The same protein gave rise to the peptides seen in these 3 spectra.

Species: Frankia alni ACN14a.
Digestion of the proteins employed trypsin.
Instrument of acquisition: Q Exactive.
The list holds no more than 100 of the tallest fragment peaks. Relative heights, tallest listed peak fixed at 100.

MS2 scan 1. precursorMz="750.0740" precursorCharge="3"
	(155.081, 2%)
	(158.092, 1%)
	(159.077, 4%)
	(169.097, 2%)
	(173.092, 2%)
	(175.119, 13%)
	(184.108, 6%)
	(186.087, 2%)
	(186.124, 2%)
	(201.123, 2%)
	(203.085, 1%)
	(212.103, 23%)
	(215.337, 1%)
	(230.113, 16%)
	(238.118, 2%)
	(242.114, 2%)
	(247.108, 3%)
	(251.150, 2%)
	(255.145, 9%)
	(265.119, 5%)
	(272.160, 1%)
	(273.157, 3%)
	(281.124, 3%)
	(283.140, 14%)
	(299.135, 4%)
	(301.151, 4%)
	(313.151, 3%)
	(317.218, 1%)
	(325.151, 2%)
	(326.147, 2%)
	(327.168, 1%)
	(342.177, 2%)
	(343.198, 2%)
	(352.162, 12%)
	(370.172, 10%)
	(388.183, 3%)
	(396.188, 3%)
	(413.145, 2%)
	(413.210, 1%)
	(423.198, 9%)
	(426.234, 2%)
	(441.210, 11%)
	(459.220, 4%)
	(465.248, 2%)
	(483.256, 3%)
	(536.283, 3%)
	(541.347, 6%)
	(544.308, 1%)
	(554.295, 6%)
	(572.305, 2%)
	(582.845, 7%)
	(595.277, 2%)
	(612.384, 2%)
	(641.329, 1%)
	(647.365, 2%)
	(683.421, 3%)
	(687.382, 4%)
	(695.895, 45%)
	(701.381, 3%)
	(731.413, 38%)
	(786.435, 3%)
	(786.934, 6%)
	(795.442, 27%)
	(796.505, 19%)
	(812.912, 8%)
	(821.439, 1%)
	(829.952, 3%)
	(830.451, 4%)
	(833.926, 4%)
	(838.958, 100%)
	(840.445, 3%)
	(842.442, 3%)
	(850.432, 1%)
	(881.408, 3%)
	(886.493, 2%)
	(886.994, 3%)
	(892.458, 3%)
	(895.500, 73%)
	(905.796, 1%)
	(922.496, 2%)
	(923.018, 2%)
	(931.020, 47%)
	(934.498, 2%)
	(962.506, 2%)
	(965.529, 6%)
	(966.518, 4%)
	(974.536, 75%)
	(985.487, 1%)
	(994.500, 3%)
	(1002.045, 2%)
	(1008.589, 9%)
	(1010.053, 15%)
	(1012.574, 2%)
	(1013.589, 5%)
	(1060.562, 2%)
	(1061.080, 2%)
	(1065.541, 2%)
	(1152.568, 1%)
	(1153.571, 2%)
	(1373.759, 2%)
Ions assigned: 175.12 y1, 541.35 y5, 612.38 y6, 683.42 y7, 796.51 y8, 1008.59 y10, 582.85 y11^2+, 647.37 y12^2+, 695.90 y13^2+, 731.41 y14^2+, 795.44 y15^2+, 838.96 y16^2+, 895.50 y17^2+, 931.02 y18^2+, 974.54 y19^2+, 1010.05 y20^2+, 230.11 b3, 301.15 b4, 388.18 b5, 459.22 b6, 572.31 b7, 158.09 y1-NH3, 1373.76 y13-NH3, 687.38 y13-NH3^2+, 786.44 y15-H2O^2+, 786.93 y15-NH3^2+, 829.95 y16-H2O^2+, 830.45 y16-NH3^2+, 886.49 y17-H2O^2+, 886.99 y17-NH3^2+, 965.53 y19-H2O^2+, 212.10 b3-H2O, 283.14 b4-H2O, 370.17 b5-H2O, 441.21 b6-H2O, 554.30 b7-H2O, 641.33 b8-H2O, 273.16 a4, 544.31 a7, 155.08 internal TA-H2O, 159.08 internal GT, 169.10 internal AP, 173.09 internal TA, 201.12 internal LS, 272.16 internal SAL, 343.20 internal ASAL
Proposed peptide: AGTASALSQAPERPDIAAPAVVR
Conf.: very strong, 99%

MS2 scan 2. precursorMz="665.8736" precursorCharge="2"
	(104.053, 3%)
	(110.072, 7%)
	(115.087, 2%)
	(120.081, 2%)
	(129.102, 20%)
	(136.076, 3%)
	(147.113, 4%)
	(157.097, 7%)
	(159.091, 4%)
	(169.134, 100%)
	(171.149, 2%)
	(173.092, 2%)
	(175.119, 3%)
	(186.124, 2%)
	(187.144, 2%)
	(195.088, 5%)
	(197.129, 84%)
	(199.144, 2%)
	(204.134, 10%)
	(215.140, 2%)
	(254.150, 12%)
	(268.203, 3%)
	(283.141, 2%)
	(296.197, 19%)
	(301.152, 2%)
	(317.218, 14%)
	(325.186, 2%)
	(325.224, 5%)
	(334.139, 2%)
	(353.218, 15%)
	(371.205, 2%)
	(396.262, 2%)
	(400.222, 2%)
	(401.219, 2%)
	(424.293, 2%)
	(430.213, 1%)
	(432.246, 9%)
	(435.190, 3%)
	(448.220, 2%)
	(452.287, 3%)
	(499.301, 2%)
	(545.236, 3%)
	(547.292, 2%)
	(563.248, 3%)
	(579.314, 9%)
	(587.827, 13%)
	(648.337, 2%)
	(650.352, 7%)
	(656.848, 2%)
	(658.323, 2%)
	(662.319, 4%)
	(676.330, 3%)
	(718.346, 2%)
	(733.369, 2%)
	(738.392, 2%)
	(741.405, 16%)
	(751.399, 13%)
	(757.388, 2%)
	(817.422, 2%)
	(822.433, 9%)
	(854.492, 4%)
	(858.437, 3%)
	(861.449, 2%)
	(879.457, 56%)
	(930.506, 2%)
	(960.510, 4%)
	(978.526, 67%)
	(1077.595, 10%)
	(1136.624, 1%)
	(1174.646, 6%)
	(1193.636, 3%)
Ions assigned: 147.11 y1, 204.13 y2, 317.22 y3, 432.25 y4, 579.31 y5, 650.35 y6, 751.40 y7, 822.43 y8, 879.46 y9, 978.53 y10, 1077.60 y11, 1174.65 y12, 587.83 y12^2+, 157.10 b2, 254.15 b3, 353.22 b4, 452.29 b5, 186.12 y2-H2O, 861.45 y9-H2O, 960.51 y10-H2O, 129.10 a2, 325.22 a4, 424.29 a5, 169.13 internal VP-CO, 171.15 internal VV-CO, 173.09 internal AT, 197.13 internal VP, 199.14 internal VV, 296.20 internal VPV, 301.15 internal GATA, 334.14 internal AFD, 435.19 internal TAFD, 120.08 immonium F
Proposed peptide: GVPVVGATAFDLGK
Conf.: very strong, 99%
Probable co-eluting peptide: TLWLVDQAAASR [z=2] - 175.12 y1, 215.14 b2, 401.22 b3, 718.35 y7, 817.42 y8, 930.51 y9

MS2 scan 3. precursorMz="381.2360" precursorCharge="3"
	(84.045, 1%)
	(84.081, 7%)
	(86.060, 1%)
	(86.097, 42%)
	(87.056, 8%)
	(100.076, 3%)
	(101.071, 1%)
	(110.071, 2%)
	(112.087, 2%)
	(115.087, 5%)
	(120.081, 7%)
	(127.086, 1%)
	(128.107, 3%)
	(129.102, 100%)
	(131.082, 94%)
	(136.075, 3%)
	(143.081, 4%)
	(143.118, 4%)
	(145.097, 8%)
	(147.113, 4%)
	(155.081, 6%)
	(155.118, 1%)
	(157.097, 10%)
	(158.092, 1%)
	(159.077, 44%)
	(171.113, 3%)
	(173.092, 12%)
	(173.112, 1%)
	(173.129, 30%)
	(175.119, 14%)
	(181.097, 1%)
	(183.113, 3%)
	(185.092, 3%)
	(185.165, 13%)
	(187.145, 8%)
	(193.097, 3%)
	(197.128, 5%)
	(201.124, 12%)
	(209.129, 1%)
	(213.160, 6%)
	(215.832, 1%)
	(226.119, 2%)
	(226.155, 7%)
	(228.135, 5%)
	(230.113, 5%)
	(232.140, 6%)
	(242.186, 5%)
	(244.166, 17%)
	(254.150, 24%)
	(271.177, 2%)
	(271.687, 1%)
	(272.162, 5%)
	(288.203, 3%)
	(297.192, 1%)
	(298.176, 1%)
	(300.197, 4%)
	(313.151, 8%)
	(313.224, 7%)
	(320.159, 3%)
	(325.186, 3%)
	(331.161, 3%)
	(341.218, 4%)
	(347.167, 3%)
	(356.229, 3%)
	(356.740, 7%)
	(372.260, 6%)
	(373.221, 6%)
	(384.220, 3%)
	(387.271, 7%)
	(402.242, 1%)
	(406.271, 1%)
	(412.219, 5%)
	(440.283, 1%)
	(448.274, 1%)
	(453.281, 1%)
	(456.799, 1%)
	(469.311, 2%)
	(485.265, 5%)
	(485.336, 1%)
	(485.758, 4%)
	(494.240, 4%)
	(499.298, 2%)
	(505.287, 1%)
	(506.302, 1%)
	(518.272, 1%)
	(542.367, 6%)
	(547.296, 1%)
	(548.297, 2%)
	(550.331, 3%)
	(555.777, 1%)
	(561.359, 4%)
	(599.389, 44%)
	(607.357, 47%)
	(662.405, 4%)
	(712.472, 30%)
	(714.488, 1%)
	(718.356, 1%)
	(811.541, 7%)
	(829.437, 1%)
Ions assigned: 147.11 y1, 244.17 y2, 372.26 y3, 542.37 y5, 271.69 y5^2+, 599.39 y6, 300.20 y6^2+, 712.47 y7, 356.74 y7^2+, 811.54 y8, 406.27 y8^2+, 456.80 y9^2+, 159.08 b2, 230.11 b3, 331.16 b4, 129.10 y1-H2O, 226.16 y2-H2O, 313.15 b4-H2O, 412.22 b5-H2O, 131.08 a2, 115.09 internal AA-CO, 143.08 internal AA, 143.12 internal LG-CO, 145.10 internal AT-CO, 155.08 internal AT-H2O, 171.11 internal LG, 173.09 internal AT, 173.13 internal TV-CO, 183.11 internal TV-H2O, 185.17 internal VL-CO, 201.12 internal TV, 213.16 internal VL, 228.14 internal LGG, 242.19 internal LK, 254.15 internal ATV-H2O, 272.16 internal ATV, 341.22 internal LGGL, 356.23 internal GGLK, 84.08 immonium K-NH3, 86.10 immonium L/I
Proposed peptide: SAATVLGGLKPK
Conf.: very strong, 99%

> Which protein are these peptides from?
Alpha/beta hydrolase domain-containing protein (FRAAL0319, Q0RTV3).

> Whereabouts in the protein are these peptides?
GVPVVGATAFDLGK (62-75), SAATVLGGLKPK (210-221), AGTASALSQAPERPDIAAPAVVR (258-280).

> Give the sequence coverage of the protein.
Of the 504 residues in the protein, the peptides cover 49, or 10%.